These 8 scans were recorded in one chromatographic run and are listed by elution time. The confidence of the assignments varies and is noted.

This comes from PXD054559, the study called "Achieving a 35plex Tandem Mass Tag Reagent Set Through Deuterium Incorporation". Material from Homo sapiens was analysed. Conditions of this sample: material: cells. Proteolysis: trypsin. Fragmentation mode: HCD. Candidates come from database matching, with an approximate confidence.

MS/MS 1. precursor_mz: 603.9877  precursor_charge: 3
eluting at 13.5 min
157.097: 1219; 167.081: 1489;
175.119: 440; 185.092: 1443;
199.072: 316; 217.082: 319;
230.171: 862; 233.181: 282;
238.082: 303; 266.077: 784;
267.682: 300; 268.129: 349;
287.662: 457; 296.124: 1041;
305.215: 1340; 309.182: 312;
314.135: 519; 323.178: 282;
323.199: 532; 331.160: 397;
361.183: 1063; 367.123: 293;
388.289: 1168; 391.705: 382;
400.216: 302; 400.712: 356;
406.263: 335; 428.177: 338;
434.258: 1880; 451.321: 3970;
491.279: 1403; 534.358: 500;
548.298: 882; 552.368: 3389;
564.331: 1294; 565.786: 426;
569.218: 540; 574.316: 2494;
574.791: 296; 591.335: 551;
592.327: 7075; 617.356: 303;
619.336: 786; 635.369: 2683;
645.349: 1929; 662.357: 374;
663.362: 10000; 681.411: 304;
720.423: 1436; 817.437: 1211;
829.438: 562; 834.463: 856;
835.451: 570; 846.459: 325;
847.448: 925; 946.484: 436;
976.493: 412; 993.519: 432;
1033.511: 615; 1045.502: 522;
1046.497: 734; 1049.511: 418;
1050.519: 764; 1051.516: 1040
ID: (tmtpro)-EGTAPSENGE(-h2o)TK(tmtpro)
Confidence: 0.50
Alternatives: (tmtpro)-EGTAPSENGET(-h2o)K(tmtpro) - 0.20
Interpreted peaks for the first candidate:
157.097: 1219 = PS-CO internal; 167.081: 1489 = PS-H2O internal;
175.119: 440 = ?; 185.092: 1443 = PS internal;
199.072: 316 = SE-H2O internal; 217.082: 319 = SE internal;
230.171: 862 = ?; 233.181: 282 = ?;
238.082: 303 = ?; 266.077: 784 = ?;
267.682: 300 = y2-H2O 2+; 268.129: 349 = ?;
287.662: 457 = ?; 296.124: 1041 = PSE-H2O internal;
305.215: 1340 = tag ion; 309.182: 312 = ?;
314.135: 519 = PSE internal; 323.178: 282 = ?;
323.199: 532 = y3-H2O 2+; 331.160: 397 = ?;
361.183: 1063 = ?; 367.123: 293 = ?;
388.289: 1168 = ?; 391.705: 382 = ?;
400.216: 302 = ?; 400.712: 356 = ?;
406.263: 335 = a1; 428.177: 338 = PSEN internal;
434.258: 1880 = b1; 451.321: 3970 = y1;
491.279: 1403 = b2; 534.358: 500 = y2-H2O;
548.298: 882 = ?; 552.368: 3389 = y2;
564.331: 1294 = a3; 565.786: 426 = y8-NH3 2+;
569.218: 540 = ?; 574.316: 2494 = b3-H2O;
574.791: 296 = ?; 591.335: 551 = ?;
592.327: 7075 = b3; 617.356: 303 = ?;
619.336: 786 = ?; 635.369: 2683 = a4;
645.349: 1929 = b4-H2O; 662.357: 374 = ?;
663.362: 10000 = b4; 681.411: 304 = ?;
720.423: 1436 = y4; 817.437: 1211 = y5-NH3;
829.438: 562 = b6-H2O; 834.463: 856 = y5;
835.451: 570 = ?; 846.459: 325 = ?;
847.448: 925 = b6; 946.484: 436 = y6-NH3;
976.493: 412 = b7; 993.519: 432 = ?;
1033.511: 615 = y7-NH3; 1045.502: 522 = ?;
1046.497: 734 = ?; 1049.511: 418 = ?;
1050.519: 764 = ?; 1051.516: 1040 = ?

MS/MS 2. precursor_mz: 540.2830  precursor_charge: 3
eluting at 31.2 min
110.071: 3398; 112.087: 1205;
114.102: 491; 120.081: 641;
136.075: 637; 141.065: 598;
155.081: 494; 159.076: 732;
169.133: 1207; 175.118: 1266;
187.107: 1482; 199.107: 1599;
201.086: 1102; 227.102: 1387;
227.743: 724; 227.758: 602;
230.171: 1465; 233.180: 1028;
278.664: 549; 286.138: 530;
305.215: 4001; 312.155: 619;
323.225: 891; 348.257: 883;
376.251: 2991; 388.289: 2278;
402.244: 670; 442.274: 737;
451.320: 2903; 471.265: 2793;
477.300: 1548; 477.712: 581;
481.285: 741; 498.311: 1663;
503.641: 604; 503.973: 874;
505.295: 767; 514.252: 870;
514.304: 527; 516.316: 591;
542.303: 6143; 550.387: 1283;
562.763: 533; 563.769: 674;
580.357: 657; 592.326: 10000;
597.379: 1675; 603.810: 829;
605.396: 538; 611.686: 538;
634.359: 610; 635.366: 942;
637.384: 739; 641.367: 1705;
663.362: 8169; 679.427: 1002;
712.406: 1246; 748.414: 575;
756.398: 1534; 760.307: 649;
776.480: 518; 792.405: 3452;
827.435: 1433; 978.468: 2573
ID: (tmtpro)-ATDAEADVAS(-h2o)LNR
Confidence: 0.90
Precursor error: -0.7 ppm; Cleavages seen: 11 of 12
Interpreted peaks:
110.071: 3398 = ?; 112.087: 1205 = imm R-NH3;
114.102: 491 = ?; 120.081: 641 = ?;
136.075: 637 = ?; 141.065: 598 = AS(-h2o) internal;
155.081: 494 = ?; 159.076: 732 = ?;
169.133: 1207 = ?; 175.118: 1266 = y1;
187.107: 1482 = ?; 199.107: 1599 = ?;
201.086: 1102 = AE internal; 227.102: 1387 = ?;
227.743: 724 = ?; 227.758: 602 = ?;
230.171: 1465 = ?; 233.180: 1028 = ?;
278.664: 549 = ?; 286.138: 530 = ADV internal;
305.215: 4001 = tag ion; 312.155: 619 = ?;
323.225: 891 = ?; 348.257: 883 = a1;
376.251: 2991 = b1; 388.289: 2278 = ?;
402.244: 670 = y3; 442.274: 737 = ?;
451.320: 2903 = ?; 471.265: 2793 = y4;
477.300: 1548 = b2; 477.712: 581 = ?;
481.285: 741 = ?; 498.311: 1663 = ?;
503.641: 604 = ?; 503.973: 874 = ?;
505.295: 767 = ?; 514.252: 870 = ?;
514.304: 527 = ?; 516.316: 591 = ?;
542.303: 6143 = y5; 550.387: 1283 = ?;
562.763: 533 = y11-H2O 2+; 563.769: 674 = ?;
580.357: 657 = ?; 592.326: 10000 = b3;
597.379: 1675 = ?; 603.810: 829 = ?;
605.396: 538 = ?; 611.686: 538 = ?;
634.359: 610 = ?; 635.366: 942 = a4;
637.384: 739 = ?; 641.367: 1705 = y6;
663.362: 8169 = b4; 679.427: 1002 = ?;
712.406: 1246 = ?; 748.414: 575 = ?;
756.398: 1534 = y7; 760.307: 649 = ?;
776.480: 518 = ?; 792.405: 3452 = b5;
827.435: 1433 = y8; 978.468: 2573 = b7

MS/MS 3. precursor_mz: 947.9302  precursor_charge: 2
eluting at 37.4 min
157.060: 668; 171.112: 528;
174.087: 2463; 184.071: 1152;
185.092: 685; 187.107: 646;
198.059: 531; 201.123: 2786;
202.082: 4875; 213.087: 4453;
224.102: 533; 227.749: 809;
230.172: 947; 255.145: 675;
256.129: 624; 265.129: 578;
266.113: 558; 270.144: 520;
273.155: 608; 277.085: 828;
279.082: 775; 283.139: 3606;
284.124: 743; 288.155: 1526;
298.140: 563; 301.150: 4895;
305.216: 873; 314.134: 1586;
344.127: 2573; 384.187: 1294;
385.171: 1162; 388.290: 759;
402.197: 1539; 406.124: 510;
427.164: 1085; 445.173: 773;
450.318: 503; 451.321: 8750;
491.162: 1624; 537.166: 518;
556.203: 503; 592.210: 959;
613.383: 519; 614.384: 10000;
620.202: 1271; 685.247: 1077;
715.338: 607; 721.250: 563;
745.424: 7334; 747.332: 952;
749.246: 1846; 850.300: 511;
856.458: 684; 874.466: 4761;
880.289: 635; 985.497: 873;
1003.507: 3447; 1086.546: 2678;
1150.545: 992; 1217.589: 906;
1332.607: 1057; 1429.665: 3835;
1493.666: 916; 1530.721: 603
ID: NSVTPDMM(ox)EEMYK(tmtpro)
Confidence: 0.95
Alternatives: NSVTPDM(ox)MEEMYK(tmtpro) - 0.05
Precursor error: -1.3 ppm; Cleavages seen: 9 of 12
Interpreted peaks for the first candidate:
157.060: 668 = ?; 171.112: 528 = ?;
174.087: 2463 = a2; 184.071: 1152 = b2-H2O;
185.092: 685 = PD-CO internal; 187.107: 646 = SV internal;
198.059: 531 = ?; 201.123: 2786 = VT internal;
202.082: 4875 = b2; 213.087: 4453 = PD internal;
224.102: 533 = ?; 227.749: 809 = ?;
230.172: 947 = ?; 255.145: 675 = ?;
256.129: 624 = ?; 265.129: 578 = ?;
266.113: 558 = ?; 270.144: 520 = SVT-H2O internal;
273.155: 608 = a3; 277.085: 828 = M(ox)E internal;
279.082: 775 = MM(ox) internal; 283.139: 3606 = b3-H2O;
284.124: 743 = b3-NH3; 288.155: 1526 = SVT internal;
298.140: 563 = ?; 301.150: 4895 = b3;
305.216: 873 = tag ion; 314.134: 1586 = TPD internal;
344.127: 2573 = PDM internal; 384.187: 1294 = b4-H2O;
385.171: 1162 = b4-NH3; 388.290: 759 = ?;
402.197: 1539 = b4; 406.124: 510 = ?;
427.164: 1085 = ?; 445.173: 773 = TPDM internal;
450.318: 503 = ?; 451.321: 8750 = y1;
491.162: 1624 = PDMM(ox) internal; 537.166: 518 = MM(ox)EE internal;
556.203: 503 = ?; 592.210: 959 = ?;
613.383: 519 = ?; 614.384: 10000 = y2;
620.202: 1271 = PDMM(ox)E internal; 685.247: 1077 = ?;
715.338: 607 = y9-CH4SO 2+; 721.250: 563 = ?;
745.424: 7334 = y3; 747.332: 952 = y9 2+;
749.246: 1846 = PDMM(ox)EE internal; 850.300: 511 = ?;
856.458: 684 = y4-H2O; 874.466: 4761 = y4;
880.289: 635 = ?; 985.497: 873 = y5-H2O;
1003.507: 3447 = y5; 1086.546: 2678 = y6-CH4SO;
1150.545: 992 = y6; 1217.589: 906 = y7-CH4SO;
1332.607: 1057 = y8-CH4SO; 1429.665: 3835 = y9-CH4SO;
1493.666: 916 = y9; 1530.721: 603 = y10-CH4SO

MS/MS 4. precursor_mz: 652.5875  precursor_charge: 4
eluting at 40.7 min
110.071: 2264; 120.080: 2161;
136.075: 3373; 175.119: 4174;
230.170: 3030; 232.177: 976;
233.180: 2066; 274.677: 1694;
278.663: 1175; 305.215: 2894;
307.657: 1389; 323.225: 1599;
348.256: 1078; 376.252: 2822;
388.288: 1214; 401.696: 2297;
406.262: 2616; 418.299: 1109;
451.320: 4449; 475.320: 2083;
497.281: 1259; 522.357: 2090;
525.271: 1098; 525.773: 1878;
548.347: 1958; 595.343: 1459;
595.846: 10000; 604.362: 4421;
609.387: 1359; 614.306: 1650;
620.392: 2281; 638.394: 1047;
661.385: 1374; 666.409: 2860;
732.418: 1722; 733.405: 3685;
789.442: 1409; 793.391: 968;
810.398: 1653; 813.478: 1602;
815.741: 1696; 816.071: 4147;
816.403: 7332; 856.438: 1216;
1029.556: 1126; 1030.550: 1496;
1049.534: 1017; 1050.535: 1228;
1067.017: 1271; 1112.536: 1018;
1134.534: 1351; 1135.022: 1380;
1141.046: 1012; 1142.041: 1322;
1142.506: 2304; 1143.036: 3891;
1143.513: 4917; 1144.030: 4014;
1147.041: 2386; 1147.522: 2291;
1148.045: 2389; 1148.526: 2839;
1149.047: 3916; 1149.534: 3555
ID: (tmtpro)-LGGEAGAAGVGDEPAPPEGTAPGPAR selected as M+2
Confidence: 0.90
Cleavages seen: 8 of 25
Interpreted peaks:
110.071: 2264 = ?; 120.080: 2161 = ?;
136.075: 3373 = ?; 175.119: 4174 = y1;
230.170: 3030 = ?; 232.177: 976 = ?;
233.180: 2066 = ?; 274.677: 1694 = ?;
278.663: 1175 = ?; 305.215: 2894 = tag ion;
307.657: 1389 = ?; 323.225: 1599 = ?;
348.256: 1078 = ?; 376.252: 2822 = ?;
388.288: 1214 = ?; 401.696: 2297 = ?;
406.262: 2616 = ?; 418.299: 1109 = b1;
451.320: 4449 = ?; 475.320: 2083 = b2;
497.281: 1259 = y5; 522.357: 2090 = ?;
525.271: 1098 = y11 2+; 525.773: 1878 = y11 2+ isotope;
548.347: 1958 = ?; 595.343: 1459 = ?;
595.846: 10000 = ?; 604.362: 4421 = ?;
609.387: 1359 = ?; 614.306: 1650 = ?;
620.392: 2281 = ?; 638.394: 1047 = ?;
661.385: 1374 = b4; 666.409: 2860 = ?;
732.418: 1722 = b5; 733.405: 3685 = ?;
789.442: 1409 = b6; 793.391: 968 = ?;
810.398: 1653 = ?; 813.478: 1602 = ?;
815.741: 1696 = ?; 816.071: 4147 = ?;
816.403: 7332 = ?; 856.438: 1216 = ?;
1029.556: 1126 = ?; 1030.550: 1496 = ?;
1049.534: 1017 = y11; 1050.535: 1228 = y11 isotope;
1067.017: 1271 = ?; 1112.536: 1018 = ?;
1134.534: 1351 = ?; 1135.022: 1380 = ?;
1141.046: 1012 = ?; 1142.041: 1322 = ?;
1142.506: 2304 = ?; 1143.036: 3891 = ?;
1143.513: 4917 = ?; 1144.030: 4014 = ?;
1147.041: 2386 = ?; 1147.522: 2291 = ?;
1148.045: 2389 = ?; 1148.526: 2839 = ?;
1149.047: 3916 = ?; 1149.534: 3555 = ?

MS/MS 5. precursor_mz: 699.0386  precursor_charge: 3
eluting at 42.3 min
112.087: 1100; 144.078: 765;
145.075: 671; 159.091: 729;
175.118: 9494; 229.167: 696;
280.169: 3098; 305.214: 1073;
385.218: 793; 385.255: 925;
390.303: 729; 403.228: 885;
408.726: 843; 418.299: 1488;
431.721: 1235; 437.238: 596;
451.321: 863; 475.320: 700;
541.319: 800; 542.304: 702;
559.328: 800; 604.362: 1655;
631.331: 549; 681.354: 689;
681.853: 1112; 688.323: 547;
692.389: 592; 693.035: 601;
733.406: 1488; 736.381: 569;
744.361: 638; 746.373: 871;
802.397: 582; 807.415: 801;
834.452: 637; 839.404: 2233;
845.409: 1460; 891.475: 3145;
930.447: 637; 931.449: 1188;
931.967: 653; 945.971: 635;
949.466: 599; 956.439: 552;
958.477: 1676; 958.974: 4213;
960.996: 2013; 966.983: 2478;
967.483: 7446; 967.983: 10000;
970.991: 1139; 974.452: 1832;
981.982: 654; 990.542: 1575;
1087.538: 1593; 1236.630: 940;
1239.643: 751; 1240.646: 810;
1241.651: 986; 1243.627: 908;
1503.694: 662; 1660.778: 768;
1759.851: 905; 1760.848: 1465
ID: (tmtpro)-IGEETGVIETSDRLDR selected as M+1
Confidence: 0.99
Cleavages seen: 11 of 15
Interpreted peaks:
112.087: 1100 = imm R-NH3; 144.078: 765 = ?;
145.075: 671 = ?; 159.091: 729 = ?;
175.118: 9494 = y1; 229.167: 696 = ?;
280.169: 3098 = y4 2+; 305.214: 1073 = tag ion;
385.218: 793 = y3-H2O; 385.255: 925 = ?;
390.303: 729 = a1; 403.228: 885 = y3;
408.726: 843 = ?; 418.299: 1488 = b1;
431.721: 1235 = y7 2+; 437.238: 596 = ?;
451.321: 863 = ?; 475.320: 700 = b2;
541.319: 800 = y4-H2O; 542.304: 702 = y4-NH3;
559.328: 800 = y4; 604.362: 1655 = b3;
631.331: 549 = ?; 681.354: 689 = y12 2+;
681.853: 1112 = y12 2+ isotope; 688.323: 547 = ?;
692.389: 592 = ?; 693.035: 601 = precursor-NH3 3+;
733.406: 1488 = b4; 736.381: 569 = ?;
744.361: 638 = y6-NH3; 746.373: 871 = ?;
802.397: 582 = ?; 807.415: 801 = ?;
834.452: 637 = b5; 839.404: 2233 = ?;
845.409: 1460 = y7-NH3; 891.475: 3145 = b6;
930.447: 637 = ?; 931.449: 1188 = ?;
931.967: 653 = ?; 945.971: 635 = ?;
949.466: 599 = ?; 956.439: 552 = ?;
958.477: 1676 = ?; 958.974: 4213 = ?;
960.996: 2013 = ?; 966.983: 2478 = ?;
967.483: 7446 = ?; 967.983: 10000 = ?;
970.991: 1139 = ?; 974.452: 1832 = y8-NH3;
981.982: 654 = ?; 990.542: 1575 = b7;
1087.538: 1593 = y9-NH3; 1236.630: 940 = ?;
1239.643: 751 = ?; 1240.646: 810 = ?;
1241.651: 986 = ?; 1243.627: 908 = y11-NH3;
1503.694: 662 = ?; 1660.778: 768 = ?;
1759.851: 905 = ?; 1760.848: 1465 = ?

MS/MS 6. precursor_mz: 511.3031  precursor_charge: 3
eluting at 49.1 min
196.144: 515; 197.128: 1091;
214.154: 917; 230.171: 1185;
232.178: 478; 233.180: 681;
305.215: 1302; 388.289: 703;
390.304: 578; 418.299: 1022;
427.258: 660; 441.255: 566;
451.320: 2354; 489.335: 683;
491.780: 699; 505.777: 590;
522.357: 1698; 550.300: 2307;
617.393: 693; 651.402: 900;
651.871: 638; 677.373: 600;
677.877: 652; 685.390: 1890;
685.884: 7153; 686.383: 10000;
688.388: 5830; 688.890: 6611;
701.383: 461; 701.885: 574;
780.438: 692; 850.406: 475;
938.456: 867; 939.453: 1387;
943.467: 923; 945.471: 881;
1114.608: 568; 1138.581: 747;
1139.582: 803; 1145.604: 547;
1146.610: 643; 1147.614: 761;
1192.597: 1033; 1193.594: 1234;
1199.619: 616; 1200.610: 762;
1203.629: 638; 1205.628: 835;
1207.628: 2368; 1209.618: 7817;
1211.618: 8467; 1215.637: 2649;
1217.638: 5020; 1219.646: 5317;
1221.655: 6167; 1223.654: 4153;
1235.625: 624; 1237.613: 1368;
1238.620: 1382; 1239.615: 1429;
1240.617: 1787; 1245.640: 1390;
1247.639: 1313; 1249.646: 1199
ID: unassigned

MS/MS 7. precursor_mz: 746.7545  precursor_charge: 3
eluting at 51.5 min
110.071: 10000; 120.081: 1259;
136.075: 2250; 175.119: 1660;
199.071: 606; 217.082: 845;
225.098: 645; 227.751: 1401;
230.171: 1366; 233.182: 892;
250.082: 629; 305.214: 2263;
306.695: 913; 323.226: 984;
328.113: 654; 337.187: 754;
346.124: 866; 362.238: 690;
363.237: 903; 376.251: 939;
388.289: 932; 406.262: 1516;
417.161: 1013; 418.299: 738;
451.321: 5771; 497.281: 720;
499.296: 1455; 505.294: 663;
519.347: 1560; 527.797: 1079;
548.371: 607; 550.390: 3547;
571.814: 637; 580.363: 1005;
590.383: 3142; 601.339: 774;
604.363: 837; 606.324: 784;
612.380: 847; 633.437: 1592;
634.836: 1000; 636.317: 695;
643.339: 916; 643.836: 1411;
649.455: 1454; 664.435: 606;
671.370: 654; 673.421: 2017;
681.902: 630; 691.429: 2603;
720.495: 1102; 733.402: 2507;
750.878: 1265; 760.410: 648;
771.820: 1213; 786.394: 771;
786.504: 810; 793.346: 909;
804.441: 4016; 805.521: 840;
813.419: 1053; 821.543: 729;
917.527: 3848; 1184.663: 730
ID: (tmtpro)-AEVEALHSSGMTAVVK(tmtpro) selected as M+1
Confidence: 0.99
Cleavages seen: 13 of 15
Interpreted peaks:
110.071: 10000 = imm H; 120.081: 1259 = ?;
136.075: 2250 = ?; 175.119: 1660 = ?;
199.071: 606 = ?; 217.082: 845 = ?;
225.098: 645 = HS internal; 227.751: 1401 = ?;
230.171: 1366 = ?; 233.182: 892 = ?;
250.082: 629 = ?; 305.214: 2263 = tag ion;
306.695: 913 = ?; 323.226: 984 = ?;
328.113: 654 = ?; 337.187: 754 = ?;
346.124: 866 = ?; 362.238: 690 = ?;
363.237: 903 = ?; 376.251: 939 = b1;
388.289: 932 = ?; 406.262: 1516 = ?;
417.161: 1013 = ?; 418.299: 738 = ?;
451.321: 5771 = y1; 497.281: 720 = ?;
499.296: 1455 = ?; 505.294: 663 = b2;
519.347: 1560 = ?; 527.797: 1079 = b7 2+;
548.371: 607 = ?; 550.390: 3547 = y2;
571.814: 637 = ?; 580.363: 1005 = ?;
590.383: 3142 = ?; 601.339: 774 = ?;
604.363: 837 = b3; 606.324: 784 = ?;
612.380: 847 = ?; 633.437: 1592 = ?;
634.836: 1000 = ?; 636.317: 695 = ?;
643.339: 916 = b10 2+; 643.836: 1411 = b10 2+ isotope;
649.455: 1454 = y3; 664.435: 606 = ?;
671.370: 654 = ?; 673.421: 2017 = ?;
681.902: 630 = ?; 691.429: 2603 = ?;
720.495: 1102 = y4; 733.402: 2507 = b4;
750.878: 1265 = ?; 760.410: 648 = ?;
771.820: 1213 = ?; 786.394: 771 = ?;
786.504: 810 = ?; 793.346: 909 = ?;
804.441: 4016 = b5; 805.521: 840 = ?;
813.419: 1053 = ?; 821.543: 729 = y5;
917.527: 3848 = b6; 1184.663: 730 = ?

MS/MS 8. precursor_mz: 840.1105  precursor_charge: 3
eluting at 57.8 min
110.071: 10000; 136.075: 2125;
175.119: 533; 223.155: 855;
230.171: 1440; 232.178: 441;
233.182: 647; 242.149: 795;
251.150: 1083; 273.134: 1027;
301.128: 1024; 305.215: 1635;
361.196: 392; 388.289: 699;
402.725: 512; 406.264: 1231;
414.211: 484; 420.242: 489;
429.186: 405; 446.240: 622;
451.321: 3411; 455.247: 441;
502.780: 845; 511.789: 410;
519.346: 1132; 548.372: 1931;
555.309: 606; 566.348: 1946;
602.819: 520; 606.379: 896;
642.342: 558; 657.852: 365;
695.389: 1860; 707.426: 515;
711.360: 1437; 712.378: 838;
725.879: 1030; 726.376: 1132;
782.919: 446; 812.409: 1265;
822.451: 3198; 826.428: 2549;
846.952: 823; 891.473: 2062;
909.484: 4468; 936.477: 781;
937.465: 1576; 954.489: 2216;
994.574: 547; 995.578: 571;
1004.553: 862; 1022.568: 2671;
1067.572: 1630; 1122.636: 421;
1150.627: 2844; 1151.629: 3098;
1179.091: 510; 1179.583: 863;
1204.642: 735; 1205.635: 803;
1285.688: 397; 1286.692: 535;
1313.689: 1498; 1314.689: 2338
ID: (tmtpro)-TLSTDSIQYHLQMEDK(tmtpro) selected as M+1
Confidence: 0.90
Cleavages seen: 15 of 15
Interpreted peaks:
110.071: 10000 = imm H; 136.075: 2125 = imm Y;
175.119: 533 = ?; 223.155: 855 = HL-CO internal;
230.171: 1440 = ?; 232.178: 441 = ?;
233.182: 647 = ?; 242.149: 795 = IQ internal;
251.150: 1083 = HL internal; 273.134: 1027 = YH-CO internal;
301.128: 1024 = YH internal; 305.215: 1635 = tag ion;
361.196: 392 = ?; 388.289: 699 = ?;
402.725: 512 = ?; 406.264: 1231 = b1;
414.211: 484 = YHL internal; 420.242: 489 = ?;
429.186: 405 = QYH internal; 446.240: 622 = ?;
451.321: 3411 = y1; 455.247: 441 = ?;
502.780: 845 = ?; 511.789: 410 = ?;
519.346: 1132 = b2; 548.372: 1931 = ?;
555.309: 606 = ?; 566.348: 1946 = y2;
602.819: 520 = y7 2+; 606.379: 896 = b3;
642.342: 558 = ?; 657.852: 365 = ?;
695.389: 1860 = y3; 707.426: 515 = b4;
711.360: 1437 = ?; 712.378: 838 = ?;
725.879: 1030 = b10 2+; 726.376: 1132 = b10 2+ isotope;
782.919: 446 = ?; 812.409: 1265 = ?;
822.451: 3198 = b5; 826.428: 2549 = y4;
846.952: 823 = ?; 891.473: 2062 = b6-H2O;
909.484: 4468 = b6; 936.477: 781 = y5-H2O;
937.465: 1576 = y5-NH3; 954.489: 2216 = y5;
994.574: 547 = a7; 995.578: 571 = a7 isotope;
1004.553: 862 = b7-H2O; 1022.568: 2671 = b7;
1067.572: 1630 = y6; 1122.636: 421 = a8;
1150.627: 2844 = b8; 1151.629: 3098 = b8 isotope;
1179.091: 510 = ?; 1179.583: 863 = ?;
1204.642: 735 = ?; 1205.635: 803 = ?;
1285.688: 397 = a9; 1286.692: 535 = a9 isotope;
1313.689: 1498 = b9; 1314.689: 2338 = b9 isotope